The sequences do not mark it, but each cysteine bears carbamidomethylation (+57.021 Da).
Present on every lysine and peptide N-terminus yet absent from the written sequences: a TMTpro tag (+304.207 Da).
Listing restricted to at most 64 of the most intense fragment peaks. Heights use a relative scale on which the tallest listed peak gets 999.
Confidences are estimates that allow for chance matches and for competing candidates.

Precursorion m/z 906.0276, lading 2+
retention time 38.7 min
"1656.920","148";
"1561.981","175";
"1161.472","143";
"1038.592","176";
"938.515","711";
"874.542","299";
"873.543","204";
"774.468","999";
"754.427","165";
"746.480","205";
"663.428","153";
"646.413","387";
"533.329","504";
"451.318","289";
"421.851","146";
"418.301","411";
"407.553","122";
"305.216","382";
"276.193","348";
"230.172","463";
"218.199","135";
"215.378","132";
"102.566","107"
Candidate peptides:
- IDLQVPSSESK - 99%
Modified residues: only the fixed ones
Calculated monoisotopic mass: 1810.0333 Da
Error: +4.0 ppm
Taxon: Mus musculus
Observed mass: 1810.041 Da
Order not fixed by the main ion series: P6-S7, S8-S10
Peaks accounted for:
| m/z | ion |
|---|---|
| 305.22 | tag ion |
| 418.30 | b1 |
| 451.32 | y1 |
| 533.33 | b2 |
| 646.41 | b3 |
| 746.48 | a4 |
| 754.43 | y4 |
| 774.47 | b4 |
| 873.54 | b5 |
| 938.52 | y6 |

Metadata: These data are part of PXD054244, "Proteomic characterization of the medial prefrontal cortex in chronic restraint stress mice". The analysed material came from Mus musculus. The sample: material: medial prefrontal cortex. Proteolysis was carried out with trypsin. The mass spectrometer used for acquisition was Orbitrap Fusion Lumos.